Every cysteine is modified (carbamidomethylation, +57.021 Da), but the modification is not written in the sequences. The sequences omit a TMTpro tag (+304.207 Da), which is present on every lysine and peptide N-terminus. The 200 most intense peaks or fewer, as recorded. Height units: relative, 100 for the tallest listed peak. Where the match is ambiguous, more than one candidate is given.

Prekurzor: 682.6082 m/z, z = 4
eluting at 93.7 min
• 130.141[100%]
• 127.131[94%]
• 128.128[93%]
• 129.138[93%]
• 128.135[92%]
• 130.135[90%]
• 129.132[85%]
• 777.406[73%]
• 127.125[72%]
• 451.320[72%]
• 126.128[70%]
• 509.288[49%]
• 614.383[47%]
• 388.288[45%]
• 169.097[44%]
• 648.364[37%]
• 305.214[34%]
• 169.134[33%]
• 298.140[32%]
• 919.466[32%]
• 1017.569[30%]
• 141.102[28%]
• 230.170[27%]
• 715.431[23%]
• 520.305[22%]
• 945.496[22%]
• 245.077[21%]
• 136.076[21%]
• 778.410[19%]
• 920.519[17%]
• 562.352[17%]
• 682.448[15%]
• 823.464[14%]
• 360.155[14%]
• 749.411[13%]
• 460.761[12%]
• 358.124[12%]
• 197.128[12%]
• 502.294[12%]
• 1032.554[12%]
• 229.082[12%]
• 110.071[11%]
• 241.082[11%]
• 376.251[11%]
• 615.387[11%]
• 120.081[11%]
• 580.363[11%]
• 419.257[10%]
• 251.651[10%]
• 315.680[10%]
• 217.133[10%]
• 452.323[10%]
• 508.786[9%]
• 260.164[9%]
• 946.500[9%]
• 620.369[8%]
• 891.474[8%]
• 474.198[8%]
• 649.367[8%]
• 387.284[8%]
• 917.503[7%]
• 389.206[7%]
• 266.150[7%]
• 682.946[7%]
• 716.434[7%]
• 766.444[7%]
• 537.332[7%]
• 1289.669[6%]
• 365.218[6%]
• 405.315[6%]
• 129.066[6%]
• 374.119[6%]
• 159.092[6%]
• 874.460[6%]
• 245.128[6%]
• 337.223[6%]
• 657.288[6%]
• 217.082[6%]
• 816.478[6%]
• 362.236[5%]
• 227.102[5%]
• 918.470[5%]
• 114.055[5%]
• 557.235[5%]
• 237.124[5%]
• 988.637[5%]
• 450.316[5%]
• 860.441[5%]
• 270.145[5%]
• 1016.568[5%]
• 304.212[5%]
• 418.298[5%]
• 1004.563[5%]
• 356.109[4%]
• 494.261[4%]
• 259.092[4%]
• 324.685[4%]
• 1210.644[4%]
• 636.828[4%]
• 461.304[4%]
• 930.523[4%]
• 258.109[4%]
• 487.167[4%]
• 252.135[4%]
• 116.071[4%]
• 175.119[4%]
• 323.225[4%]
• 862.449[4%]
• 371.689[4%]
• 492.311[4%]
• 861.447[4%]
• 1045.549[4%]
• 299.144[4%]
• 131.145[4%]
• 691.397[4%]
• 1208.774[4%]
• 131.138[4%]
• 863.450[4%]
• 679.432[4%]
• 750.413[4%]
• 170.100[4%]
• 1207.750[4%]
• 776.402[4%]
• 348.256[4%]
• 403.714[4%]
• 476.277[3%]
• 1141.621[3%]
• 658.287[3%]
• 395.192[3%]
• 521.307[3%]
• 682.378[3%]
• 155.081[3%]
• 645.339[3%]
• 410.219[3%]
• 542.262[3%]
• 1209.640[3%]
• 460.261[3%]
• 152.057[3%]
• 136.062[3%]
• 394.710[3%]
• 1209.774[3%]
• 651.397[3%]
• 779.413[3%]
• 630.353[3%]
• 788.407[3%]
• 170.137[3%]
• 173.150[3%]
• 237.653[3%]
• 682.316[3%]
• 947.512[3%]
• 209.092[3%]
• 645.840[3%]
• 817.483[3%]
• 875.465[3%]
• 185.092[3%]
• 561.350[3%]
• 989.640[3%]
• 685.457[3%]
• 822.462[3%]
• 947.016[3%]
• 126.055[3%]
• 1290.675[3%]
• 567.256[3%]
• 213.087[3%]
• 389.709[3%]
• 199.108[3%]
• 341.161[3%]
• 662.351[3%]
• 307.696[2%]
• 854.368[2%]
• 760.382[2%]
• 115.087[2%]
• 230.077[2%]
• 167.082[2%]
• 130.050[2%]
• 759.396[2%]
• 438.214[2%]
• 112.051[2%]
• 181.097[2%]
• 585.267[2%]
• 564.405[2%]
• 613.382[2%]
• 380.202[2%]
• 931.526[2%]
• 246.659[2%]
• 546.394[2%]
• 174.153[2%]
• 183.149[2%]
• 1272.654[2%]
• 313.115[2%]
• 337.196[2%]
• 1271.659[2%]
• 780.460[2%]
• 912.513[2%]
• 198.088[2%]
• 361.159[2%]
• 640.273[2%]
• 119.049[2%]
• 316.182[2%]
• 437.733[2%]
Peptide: GGTQEPAPVPAEPFDNTTYK - 0.99
Mods: only the fixed ones
Theoretical neutral mass: 2726.4049 Da
Mass error: -0.4 ppm
Share of listed intensity explained: 62%
Source protein: Isoform 2 of NADH dehydrogenase [ubiquinone] flavoprotein 3, mitochondrial (NDUFV3, P56181-2)
Taxon: Homo sapiens
Measured neutral mass: 2726.404 Da
Residues whose order the peaks leave open: P8-V9, P10-E12, P13-F14
Assigned peaks: 130.141: tag reporter; 127.131: tag reporter; 128.128: tag reporter; 129.138: tag reporter; 128.135: tag reporter; 130.135: tag reporter; 129.132: tag reporter; 777.406: b(5); 127.125: tag reporter; 451.320: y(1); 126.128: tag reporter; 614.383: y(2); 648.364: b(4); 305.214: cleaved tag; 298.140: int. EPA; 715.431: y(3); 520.305: b(3); 945.496: b(7); 136.076: imm(Y); 778.410: b(5) iso1; 360.155: int. PFD; 749.411: a(5); 502.294: b(3)-18; 615.387: y(2) iso1; 120.081: imm(F); 419.257: b(2); 452.323: y(1) iso1; 946.500: b(7) iso1; 620.369: a(4); 474.198: int. PFDN; 649.367: b(4) iso1; 917.503: a(7); 266.150: int. PAP; 716.434: y(3) iso1; 1289.669: y(8); 365.218: int. PAPV; 874.460: b(6); 657.288: int. PAEPFD; 816.478: y(4); 362.236: b(1); 918.470: y(14)-18(2+); 494.261: int. PVPAE; 636.828: y(8)-17(2+); 930.523: y(5); 492.311: a(3); 1045.549: y(6); 299.144: int. EPA iso1; 131.145: tag reporter; 131.138: tag reporter; 750.413: a(5) iso1; 1141.621: b(9); 658.287: int. PAEPFD iso1; 395.192: int. EPAP; 521.307: b(3) iso1; 645.339: y(8)(2+); 542.262: int. PAEPF; 779.413: b(5) iso2; 630.353: b(4)-18; 947.512: b(7) iso2; 645.840: y(8)(2+) iso1; 817.483: y(4) iso1; 875.465: b(6) iso1; 1290.675: y(8) iso1; 307.696: y(2)(2+); 760.382: b(5)-17; 759.396: b(5)-18; 931.526: y(5) iso1; 1272.654: y(8)-17; 1271.659: y(8)-18; 912.513: y(5)-18; 361.159: int. PFD iso1

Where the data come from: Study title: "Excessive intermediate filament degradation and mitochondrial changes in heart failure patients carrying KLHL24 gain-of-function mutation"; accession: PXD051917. Sample source (organism): Homo sapiens. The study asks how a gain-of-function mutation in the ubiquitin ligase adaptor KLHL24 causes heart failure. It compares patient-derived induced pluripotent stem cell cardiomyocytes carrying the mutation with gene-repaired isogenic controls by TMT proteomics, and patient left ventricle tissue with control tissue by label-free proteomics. The protease here was trypsin. Acquisition: HCD on Orbitrap Exploris 480.